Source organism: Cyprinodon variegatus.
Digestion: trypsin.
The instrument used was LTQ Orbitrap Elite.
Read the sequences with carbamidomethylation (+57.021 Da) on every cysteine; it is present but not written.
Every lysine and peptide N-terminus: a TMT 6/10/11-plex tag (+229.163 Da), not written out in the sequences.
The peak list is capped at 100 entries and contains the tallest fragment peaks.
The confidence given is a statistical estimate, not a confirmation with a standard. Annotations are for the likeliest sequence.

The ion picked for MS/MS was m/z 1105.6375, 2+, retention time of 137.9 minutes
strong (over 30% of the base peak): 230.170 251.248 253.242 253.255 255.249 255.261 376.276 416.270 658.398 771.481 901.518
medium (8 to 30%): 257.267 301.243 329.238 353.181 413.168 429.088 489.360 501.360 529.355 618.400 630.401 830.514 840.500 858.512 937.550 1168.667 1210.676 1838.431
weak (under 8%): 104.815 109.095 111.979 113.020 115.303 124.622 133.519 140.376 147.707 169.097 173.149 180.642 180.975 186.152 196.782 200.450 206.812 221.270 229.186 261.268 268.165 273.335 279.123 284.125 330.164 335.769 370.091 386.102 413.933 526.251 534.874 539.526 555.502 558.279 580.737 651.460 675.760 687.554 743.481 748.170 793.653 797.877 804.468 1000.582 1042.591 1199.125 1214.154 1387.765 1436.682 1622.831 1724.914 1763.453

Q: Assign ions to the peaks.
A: 658.398 (b4), 901.518 (y6), 230.170 (tag ion), 771.481 (b5), 376.276 (y1), 416.270 (b2), 858.512 (b6), 529.355 (b3), 630.401 (a4), 501.360 (a3), 329.238 (b1), 301.243 (a1), 353.181 (internal-PSPA), 489.360 (y2), 1210.676 (b10), 413.168 (internal-PGEE), 1168.667 (y9), 618.400 (y3), 830.514 (a6), 840.500 (b6-H2O), 937.550 (b7-H2O), 743.481 (a5), 1042.591 (b8), 1000.582 (y7), 268.165 (internal-PAV), 804.468 (y5), 284.125 (internal-PGE), 526.251 (internal-PGEEI), 330.164 (internal-SLE)

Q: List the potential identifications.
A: VSLELSPSPAVPGEEIK
Assignment confidence: 0.99

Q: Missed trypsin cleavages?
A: Missed cleavages: none.

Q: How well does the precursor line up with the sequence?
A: theoretical_mz=1105.6378; error=-0.3 ppm.